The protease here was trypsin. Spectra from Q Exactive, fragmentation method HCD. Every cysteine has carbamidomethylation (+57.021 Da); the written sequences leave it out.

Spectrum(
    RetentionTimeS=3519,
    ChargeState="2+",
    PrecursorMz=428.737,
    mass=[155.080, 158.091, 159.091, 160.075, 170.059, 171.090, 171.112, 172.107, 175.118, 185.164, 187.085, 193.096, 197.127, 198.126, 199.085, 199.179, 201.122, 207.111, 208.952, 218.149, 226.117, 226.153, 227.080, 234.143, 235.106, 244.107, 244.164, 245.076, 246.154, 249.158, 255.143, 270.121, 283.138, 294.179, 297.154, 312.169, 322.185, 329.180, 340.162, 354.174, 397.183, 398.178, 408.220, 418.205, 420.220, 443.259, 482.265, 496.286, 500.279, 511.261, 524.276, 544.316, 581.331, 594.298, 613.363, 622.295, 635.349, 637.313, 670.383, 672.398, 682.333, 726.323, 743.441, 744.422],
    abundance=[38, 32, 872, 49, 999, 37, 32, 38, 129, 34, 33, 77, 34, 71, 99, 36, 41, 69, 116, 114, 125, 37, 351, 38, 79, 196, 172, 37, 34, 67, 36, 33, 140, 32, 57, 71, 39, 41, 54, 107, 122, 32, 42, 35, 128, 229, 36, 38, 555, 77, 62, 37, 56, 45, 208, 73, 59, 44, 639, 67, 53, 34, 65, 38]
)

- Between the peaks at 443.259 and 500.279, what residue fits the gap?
  That is a gap of 57.020, so it matches glycine (G) (residue mass 57.021).

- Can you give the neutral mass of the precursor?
  M = (m/z − 1.00728) × 2 = 855.459 Da.

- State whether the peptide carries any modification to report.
  No modifications to list.

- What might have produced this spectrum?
  WGLGPQAK - 99%

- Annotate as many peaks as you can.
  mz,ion
218.15,y(2)
443.26,y(4)
500.28,y(5)
613.36,y(6)
670.38,y(7)
244.11,b(2)
511.26,b(5)
201.12,y(2)-NH3
329.18,y(3)-NH3
622.30,b(6)-NH3
420.22,p-NH3++
155.08,internal GP
171.11,internal GL
226.12,internal PQ
283.14,internal GPQ
297.15,internal PQA
354.17,internal GPQA
159.09,imm W

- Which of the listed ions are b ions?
  b2 and b5.

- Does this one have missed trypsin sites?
  Missed sites: 0.

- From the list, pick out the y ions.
  y2, y4, y5, y6 and y7.